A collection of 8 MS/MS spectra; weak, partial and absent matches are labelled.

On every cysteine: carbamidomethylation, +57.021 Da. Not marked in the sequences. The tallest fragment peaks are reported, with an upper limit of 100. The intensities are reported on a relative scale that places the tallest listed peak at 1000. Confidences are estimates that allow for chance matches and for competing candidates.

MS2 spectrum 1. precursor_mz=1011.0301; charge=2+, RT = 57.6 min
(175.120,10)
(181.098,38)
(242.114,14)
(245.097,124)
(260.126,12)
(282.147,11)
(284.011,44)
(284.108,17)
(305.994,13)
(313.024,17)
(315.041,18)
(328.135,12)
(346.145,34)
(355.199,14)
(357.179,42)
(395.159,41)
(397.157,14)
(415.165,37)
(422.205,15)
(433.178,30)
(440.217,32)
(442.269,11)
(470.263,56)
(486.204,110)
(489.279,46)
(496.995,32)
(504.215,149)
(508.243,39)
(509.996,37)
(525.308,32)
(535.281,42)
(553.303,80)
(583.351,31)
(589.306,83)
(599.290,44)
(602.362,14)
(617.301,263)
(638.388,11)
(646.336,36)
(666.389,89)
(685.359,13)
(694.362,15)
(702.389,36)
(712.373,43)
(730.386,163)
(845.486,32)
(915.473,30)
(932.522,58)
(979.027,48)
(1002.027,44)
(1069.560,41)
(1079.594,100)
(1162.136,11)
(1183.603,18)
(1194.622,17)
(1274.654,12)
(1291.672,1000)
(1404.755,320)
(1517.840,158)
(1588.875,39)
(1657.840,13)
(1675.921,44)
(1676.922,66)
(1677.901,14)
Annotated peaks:
175.120	y1 +R
489.279	y4 +SNI
602.362	y5 +I
845.486	y8 +GSV
932.522	y9 +S
1079.594	y10 +F
1194.622	y11 +D
1291.672	y12 +P
646.336	y12++
1404.755	y13 +L
1517.840	y14 +I
1588.875	y15 +A
1675.921	y16 +S
245.097	b2 +M(ox)P
346.145	b3 +T
433.178	b4 +S
504.215	b5 +A
617.301	b6 +I
730.386	b7 +L
589.306	y11-NH3++
1274.654	y12-NH3
694.362	y13-NH3++
181.098	b2-CH4SO
282.147	b3-CH4SO
328.135	b3-H2O
415.165	b4-H2O
440.217	b5-CH4SO
486.204	b5-H2O
553.303	b6-CH4SO
599.290	b6-H2O
666.389	b7-CH4SO
712.373	b7-H2O
702.389	a7
979.027	parent-CH4SO++
1002.027	parent-H2O++
242.114	int TSA-H2O
260.126	int TSA
357.179	int PTSA
470.263	int PTSAI
583.351	int PTSAIL
1676.922	y16 isotope
Candidate: M(ox)PTSAILPDFSGSVISNIR
Estimated confidence: 99%
Could also be: none
Precursor error: +7.8 ppm
Residues whose order the peaks leave open: M1-P2, G12-V14, S16-I18

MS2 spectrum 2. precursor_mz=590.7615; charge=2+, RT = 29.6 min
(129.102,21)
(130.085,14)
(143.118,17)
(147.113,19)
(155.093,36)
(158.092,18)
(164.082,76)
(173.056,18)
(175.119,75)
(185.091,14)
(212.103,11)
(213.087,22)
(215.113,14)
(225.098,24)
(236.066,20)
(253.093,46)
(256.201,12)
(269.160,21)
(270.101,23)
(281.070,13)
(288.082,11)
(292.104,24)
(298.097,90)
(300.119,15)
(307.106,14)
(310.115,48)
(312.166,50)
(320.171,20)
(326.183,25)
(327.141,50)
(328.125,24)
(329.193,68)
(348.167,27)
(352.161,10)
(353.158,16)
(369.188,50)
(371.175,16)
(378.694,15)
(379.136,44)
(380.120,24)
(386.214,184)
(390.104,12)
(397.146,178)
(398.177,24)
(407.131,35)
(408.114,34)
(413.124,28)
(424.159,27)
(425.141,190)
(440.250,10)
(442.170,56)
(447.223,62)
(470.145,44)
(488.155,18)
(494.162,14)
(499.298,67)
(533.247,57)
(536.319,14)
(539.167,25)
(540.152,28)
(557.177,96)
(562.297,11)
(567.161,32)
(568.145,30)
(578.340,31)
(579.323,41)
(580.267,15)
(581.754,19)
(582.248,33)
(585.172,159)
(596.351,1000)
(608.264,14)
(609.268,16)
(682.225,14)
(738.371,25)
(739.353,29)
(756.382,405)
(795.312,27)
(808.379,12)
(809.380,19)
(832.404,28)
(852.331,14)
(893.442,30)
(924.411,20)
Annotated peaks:
175.119	y1 +R
329.193	y3 +PG
386.214	y4 +G
499.298	y5 +L
596.351	y6 +P
756.382	y7 +C
378.694	y7++
893.442	y8 +H
447.223	y8++
533.247	y10++ +GD
173.056	b2 +N(deam)G
288.082	b3 +D
425.141	b4 +H
585.172	b5 +C
682.225	b6 +P
795.312	b7 +L
852.331	b8 +G
158.092	y1-NH3
215.113	y2-NH3
312.166	y3-NH3
369.188	y4-NH3
579.323	y6-NH3
739.353	y7-NH3
407.131	b4-H2O
408.114	b4-NH3
567.161	b5-H2O
568.145	b5-NH3
397.146	a4
557.177	a5
581.754	parent-H2O++
582.248	parent-NH3++
212.103	int GPG
225.098	int DH-CO
253.093	int DH
270.101	int HC-CO
298.097	int HC
310.115	int GDH
371.175	int CPL
413.124	int DHC
470.145	int GDHC
Candidate: N(deam)GDHCPLGPGR
Estimated confidence: 99%
Could also be: none
Precursor error: -0.6 ppm
Residues whose order the peaks leave open: P9-G10

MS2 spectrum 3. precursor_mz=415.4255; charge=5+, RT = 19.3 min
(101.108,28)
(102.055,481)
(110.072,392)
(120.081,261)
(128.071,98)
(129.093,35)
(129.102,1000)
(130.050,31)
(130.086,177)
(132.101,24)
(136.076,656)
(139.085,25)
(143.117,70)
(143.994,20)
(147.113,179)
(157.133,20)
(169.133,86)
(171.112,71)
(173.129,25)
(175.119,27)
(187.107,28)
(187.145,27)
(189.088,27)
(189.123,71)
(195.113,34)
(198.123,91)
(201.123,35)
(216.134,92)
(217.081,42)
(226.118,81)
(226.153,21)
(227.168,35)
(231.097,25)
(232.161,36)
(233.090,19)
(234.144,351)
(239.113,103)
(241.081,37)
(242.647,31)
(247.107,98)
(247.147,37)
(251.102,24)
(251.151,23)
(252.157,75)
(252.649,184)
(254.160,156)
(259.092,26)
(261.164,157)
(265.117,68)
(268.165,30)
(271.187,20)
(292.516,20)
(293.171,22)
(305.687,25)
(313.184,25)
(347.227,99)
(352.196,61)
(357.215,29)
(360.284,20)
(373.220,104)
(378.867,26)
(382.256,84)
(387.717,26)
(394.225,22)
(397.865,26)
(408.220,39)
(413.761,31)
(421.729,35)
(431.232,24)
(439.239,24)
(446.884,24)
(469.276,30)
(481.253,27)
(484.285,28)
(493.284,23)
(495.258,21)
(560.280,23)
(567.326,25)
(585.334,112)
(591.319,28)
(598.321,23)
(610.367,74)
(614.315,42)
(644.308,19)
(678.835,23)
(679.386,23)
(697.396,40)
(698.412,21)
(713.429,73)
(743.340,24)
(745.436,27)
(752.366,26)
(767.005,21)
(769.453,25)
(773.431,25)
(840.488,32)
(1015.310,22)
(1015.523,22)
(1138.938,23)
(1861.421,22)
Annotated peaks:
147.113	y1 +K
234.144	y2 +S
347.227	y3 +I
484.285	y4 +H
242.647	y4++
585.334	y5 +T
293.171	y5++
713.429	y6 +K
357.215	y6++
413.761	y7++ +L
254.160	b2 +RP
382.256	b3 +K
610.367	b5 +VE
305.687	b5++
773.431	b6 +Y
495.258	b8++ +SE
129.102	y1-H2O
130.086	y1-NH3
216.134	y2-H2O
567.326	y5-H2O
469.276	y8-H2O++
598.321	y10-H2O++
232.161	b4-H2O++
421.729	b7-H2O++
745.436	a6
352.196	int THI
101.108	imm K
102.055	imm E
110.072	imm H
136.076	imm Y
Candidate: RPKVEYSEEELKTHISK
Estimated confidence: 99%
Could also be: none
Precursor error: +0.4 ppm
Residues whose order the peaks leave open: R1-P2, V4-E5, S7-E8

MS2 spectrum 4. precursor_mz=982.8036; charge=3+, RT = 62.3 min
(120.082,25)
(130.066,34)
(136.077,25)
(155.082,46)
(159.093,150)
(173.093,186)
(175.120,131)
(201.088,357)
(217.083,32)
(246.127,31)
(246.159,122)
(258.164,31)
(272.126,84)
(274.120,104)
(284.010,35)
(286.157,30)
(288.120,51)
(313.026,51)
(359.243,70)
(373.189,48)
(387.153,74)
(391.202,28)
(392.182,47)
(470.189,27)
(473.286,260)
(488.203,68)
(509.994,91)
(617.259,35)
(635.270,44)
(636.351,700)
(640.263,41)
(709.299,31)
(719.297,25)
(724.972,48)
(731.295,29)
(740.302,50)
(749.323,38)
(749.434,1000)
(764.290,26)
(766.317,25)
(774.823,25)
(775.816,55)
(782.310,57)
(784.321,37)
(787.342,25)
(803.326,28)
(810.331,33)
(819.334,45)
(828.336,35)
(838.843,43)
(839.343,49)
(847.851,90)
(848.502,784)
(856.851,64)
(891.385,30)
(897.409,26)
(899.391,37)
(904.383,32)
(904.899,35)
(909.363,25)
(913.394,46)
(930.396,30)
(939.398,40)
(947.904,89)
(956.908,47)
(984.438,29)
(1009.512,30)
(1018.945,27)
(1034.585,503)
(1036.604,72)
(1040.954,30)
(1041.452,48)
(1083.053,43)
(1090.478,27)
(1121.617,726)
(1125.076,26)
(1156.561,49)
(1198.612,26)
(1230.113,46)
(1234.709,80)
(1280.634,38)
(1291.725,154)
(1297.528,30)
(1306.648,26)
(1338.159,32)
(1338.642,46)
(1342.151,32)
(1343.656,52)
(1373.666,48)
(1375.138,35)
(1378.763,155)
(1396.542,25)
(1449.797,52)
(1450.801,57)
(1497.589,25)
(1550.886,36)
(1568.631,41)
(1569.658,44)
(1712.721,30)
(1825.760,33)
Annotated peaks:
175.120	y1 +R
246.159	y2 +A
359.243	y3 +L
473.286	y4 +N
636.351	y5 +Y
749.434	y6 +L
848.502	y7 +V
1034.585	y8 +W
1121.617	y9 +S
1234.709	y10 +L
1291.725	y11 +G
1378.763	y12 +S
1449.797	y13 +A
1009.512	y19++
1083.053	y20++ +F
1156.561	y21++ +M(ox)
1230.113	y22++ +F
1280.634	y23++ +T
1338.159	y24++ +D
1373.666	y25++ +A
201.088	b2 +AE
272.126	b3 +A
387.153	b4 +D
488.203	b5 +T
635.270	b6 +F
782.310	b7 +M(ox)
1396.542	b13
1497.589	b14 +T
1568.631	b15 +A
828.336	b16++ +S
1712.721	b17 +G
856.851	b17++
1825.760	b18 +L
913.394	b18++
956.908	b19++ +S
470.189	b5-H2O
617.259	b6-H2O
764.290	b7-H2O
740.302	b14-H2O++
775.816	b15-H2O++
819.334	b16-H2O++
847.851	b17-H2O++
904.383	b18-H2O++
947.904	b19-H2O++
1040.954	b20-H2O++
1090.478	b21-H2O++
173.093	a2
217.083	int DT
246.127	int SW-CO
258.164	int WV-CO
274.120	int SW
286.157	int WV
288.120	int ADT
373.189	int SWV
391.202	int LYN
120.082	imm F
136.077	imm Y
159.093	imm W
1041.452	b20-H2O++ isotope
1450.801	y13 isotope
Candidate: AEADTFM(ox)FGGHDTTASGLSWVLYNLAR
Estimated confidence: 99%
Could also be: none
Precursor error: +8.0 ppm
Residues whose order the peaks leave open: A1-E2, G9-T13

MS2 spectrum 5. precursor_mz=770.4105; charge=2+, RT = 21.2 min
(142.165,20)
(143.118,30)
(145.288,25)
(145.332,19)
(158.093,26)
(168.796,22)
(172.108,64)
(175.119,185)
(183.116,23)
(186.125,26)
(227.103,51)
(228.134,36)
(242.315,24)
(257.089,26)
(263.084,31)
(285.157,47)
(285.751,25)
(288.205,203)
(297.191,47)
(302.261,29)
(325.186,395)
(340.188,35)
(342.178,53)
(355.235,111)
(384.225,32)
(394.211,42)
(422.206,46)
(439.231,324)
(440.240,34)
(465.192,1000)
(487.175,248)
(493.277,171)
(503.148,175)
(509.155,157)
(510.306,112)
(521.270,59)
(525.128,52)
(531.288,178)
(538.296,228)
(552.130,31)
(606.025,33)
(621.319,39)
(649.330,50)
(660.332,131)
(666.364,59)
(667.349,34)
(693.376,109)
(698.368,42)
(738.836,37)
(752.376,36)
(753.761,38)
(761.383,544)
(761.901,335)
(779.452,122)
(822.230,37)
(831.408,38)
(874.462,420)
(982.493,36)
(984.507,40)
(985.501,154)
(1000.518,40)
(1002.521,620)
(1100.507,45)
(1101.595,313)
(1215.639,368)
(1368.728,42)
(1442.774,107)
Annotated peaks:
175.119	y1 +R
288.205	y2 +I
531.288	y4 +NE
660.332	y5 +E
761.383	y6 +T
874.462	y7 +L
1002.521	y8 +Q
1101.595	y9 +V
1215.639	y10 +N
693.376	y11++ +K(ac)
1442.774	y12 +G
325.186	b3 +PGK(ac)
439.231	b4 +N
538.296	b5 +V
666.364	b6 +Q
779.452	b7 +L
158.093	y1-NH3
984.507	y8-H2O
985.501	y8-NH3
1368.728	y11-NH3
422.206	b4-NH3
521.270	b5-NH3
649.330	b6-NH3
297.191	a3
510.306	a5
761.901	parent-NH3++
228.134	int GK(ac)
285.157	int K(ac)N
342.178	int GK(ac)N
384.225	int K(ac)NV
143.118	imm K(ac)
Candidate: PGK(ac)NVQLTENEIR
Estimated confidence: 75%
Could also be: (ac)-PGKNVQLTENEIR (25%)
Too few site-determining ions to place the modification firmly.

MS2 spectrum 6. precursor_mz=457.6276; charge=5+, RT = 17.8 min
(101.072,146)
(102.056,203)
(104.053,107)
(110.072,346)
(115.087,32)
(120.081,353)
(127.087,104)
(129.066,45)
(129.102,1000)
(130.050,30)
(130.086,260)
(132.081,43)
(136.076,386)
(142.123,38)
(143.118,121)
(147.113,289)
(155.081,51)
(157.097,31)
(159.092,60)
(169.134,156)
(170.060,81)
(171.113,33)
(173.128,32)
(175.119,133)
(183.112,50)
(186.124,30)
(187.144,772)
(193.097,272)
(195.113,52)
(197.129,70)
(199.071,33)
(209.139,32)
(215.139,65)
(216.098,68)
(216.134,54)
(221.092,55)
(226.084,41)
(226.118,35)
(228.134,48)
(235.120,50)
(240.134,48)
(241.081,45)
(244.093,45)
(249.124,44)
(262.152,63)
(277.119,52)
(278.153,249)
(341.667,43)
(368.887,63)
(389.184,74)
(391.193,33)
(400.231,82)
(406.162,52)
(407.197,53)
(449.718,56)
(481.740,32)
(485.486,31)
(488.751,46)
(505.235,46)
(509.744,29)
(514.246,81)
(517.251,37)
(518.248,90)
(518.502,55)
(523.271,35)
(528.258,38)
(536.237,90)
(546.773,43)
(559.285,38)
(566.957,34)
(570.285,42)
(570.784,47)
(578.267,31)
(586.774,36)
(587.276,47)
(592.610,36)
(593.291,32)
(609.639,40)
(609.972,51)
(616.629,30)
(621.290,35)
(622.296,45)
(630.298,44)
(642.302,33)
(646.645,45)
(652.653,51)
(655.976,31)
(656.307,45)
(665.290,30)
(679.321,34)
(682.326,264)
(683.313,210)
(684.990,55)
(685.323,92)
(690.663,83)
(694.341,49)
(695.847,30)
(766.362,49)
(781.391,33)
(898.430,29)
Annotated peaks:
147.113	y1 +K
278.153	y2 +M
407.197	y3 +E
536.237	y4 +E
683.313	y5 +F
898.430	y7 +SK
449.718	y7++
514.246	y8++ +E
609.639	y14+++
652.653	y15+++ +E
690.663	y16+++ +N
215.139	b2 +TL
587.276	b5 +NEE
129.102	y1-H2O
130.086	y1-NH3
389.184	y3-H2O
665.290	y5-H2O
505.235	y8-H2O++
197.129	b2-H2O
685.323	b11-NH3++
187.144	a2
406.162	int FEE
102.056	imm E
104.053	imm M
120.081	imm F
609.972	y14+++ isotope
Candidate: TLNEEKRKEEESKFEEMK
Estimated confidence: 99%
Could also be: none
Precursor error: -1.6 ppm
Residues whose order the peaks leave open: T1-L2, K6-E10, S12-K13

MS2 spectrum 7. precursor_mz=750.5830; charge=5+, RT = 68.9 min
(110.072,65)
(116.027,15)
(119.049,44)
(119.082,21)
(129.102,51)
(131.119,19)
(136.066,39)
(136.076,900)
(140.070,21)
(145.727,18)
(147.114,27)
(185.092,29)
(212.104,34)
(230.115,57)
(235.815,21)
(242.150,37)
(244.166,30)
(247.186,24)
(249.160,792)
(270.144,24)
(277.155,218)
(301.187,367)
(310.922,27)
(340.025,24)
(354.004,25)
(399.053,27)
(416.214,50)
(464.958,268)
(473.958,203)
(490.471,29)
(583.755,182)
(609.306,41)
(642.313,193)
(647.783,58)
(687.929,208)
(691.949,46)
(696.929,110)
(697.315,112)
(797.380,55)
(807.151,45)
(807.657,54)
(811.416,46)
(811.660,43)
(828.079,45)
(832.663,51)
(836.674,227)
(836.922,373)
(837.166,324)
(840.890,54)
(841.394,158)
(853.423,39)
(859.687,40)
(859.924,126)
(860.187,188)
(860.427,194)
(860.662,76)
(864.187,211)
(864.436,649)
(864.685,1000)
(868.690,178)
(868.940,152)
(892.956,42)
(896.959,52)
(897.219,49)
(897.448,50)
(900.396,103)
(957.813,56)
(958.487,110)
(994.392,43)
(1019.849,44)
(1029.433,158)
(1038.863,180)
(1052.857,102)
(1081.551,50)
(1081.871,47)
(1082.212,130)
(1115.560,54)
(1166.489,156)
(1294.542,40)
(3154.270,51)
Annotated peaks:
147.114	y1 +K
244.166	y2 +P
301.187	y3 +G
416.214	y4 +D
642.313	y6 +PE
900.396	y8 +EE
1029.433	y9 +E
1166.489	y10 +H
583.755	y10++
1294.542	y12 +GA
647.783	y12++
697.315	y13++ +V
797.380	y15++ +TV
840.890	y16++ +S
897.448	y17++ +I
957.813	y26+++
1019.849	y28+++ +SV
1038.863	y29+++ +G
1081.551	y30+++ +Q
277.155	b2 +YL
129.102	y1-H2O
860.427	b8-NH3
249.160	a2
212.104	int QT-H2O
230.115	int QT
242.150	int LQ
110.072	imm H
136.076	imm Y
841.394	y16++ isotope
Candidate: YLQTQGSVYKVSRLETTISTVVGAHEEEPEDGPK with an M+1 precursor
Estimated confidence: 90%
Could also be: none
Residues whose order the peaks leave open: Y1-L2, Q3-T4, S7-V8, Y9-T17, T20-V21, G23-A24, P29-E30

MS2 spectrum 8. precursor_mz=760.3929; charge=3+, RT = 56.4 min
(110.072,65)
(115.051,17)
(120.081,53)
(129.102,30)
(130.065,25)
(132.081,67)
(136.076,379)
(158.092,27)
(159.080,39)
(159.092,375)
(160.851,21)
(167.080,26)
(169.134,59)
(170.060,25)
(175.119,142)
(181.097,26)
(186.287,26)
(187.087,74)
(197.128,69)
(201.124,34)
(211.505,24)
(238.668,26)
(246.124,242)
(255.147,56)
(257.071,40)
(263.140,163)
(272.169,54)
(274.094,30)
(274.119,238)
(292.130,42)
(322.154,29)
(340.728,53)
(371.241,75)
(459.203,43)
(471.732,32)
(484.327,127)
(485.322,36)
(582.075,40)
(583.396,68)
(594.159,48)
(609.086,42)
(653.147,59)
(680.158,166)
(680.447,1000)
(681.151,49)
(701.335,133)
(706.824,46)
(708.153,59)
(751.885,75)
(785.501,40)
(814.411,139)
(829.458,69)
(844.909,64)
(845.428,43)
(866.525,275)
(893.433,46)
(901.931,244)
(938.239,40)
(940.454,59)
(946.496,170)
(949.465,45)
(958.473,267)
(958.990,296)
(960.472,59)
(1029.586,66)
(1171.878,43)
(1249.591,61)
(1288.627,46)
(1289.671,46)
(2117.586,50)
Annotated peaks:
175.119	y1 +R
272.169	y2 +P
371.241	y3 +V
484.327	y4 +L
583.396	y5 +V
680.447	y6 +P
340.728	y6++
866.525	y7 +W
1029.586	y8 +Y
459.203	b4
701.335	b6 +IE
814.411	b7 +L
958.473	b9 +GS
1249.591	b11 +YQ
706.824	b12++ +Y
158.092	y1-NH3
255.147	y2-NH3
845.428	y14-NH3++
940.454	b9-H2O
169.134	int PV-CO
197.128	int PV
292.130	int YQ
110.072	imm H
136.076	imm Y
159.092	imm W
Candidate: SAHYIELGSYQYWPVLVPR with an M+1 precursor
Estimated confidence: 90%
Could also be: none
Residues whose order the peaks leave open: S1-Y4, I5-E6, G8-S9, Y10-Q11

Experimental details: Sample: Homo sapiens. The sample was digested using trypsin. Fragmentation was carried out by HCD.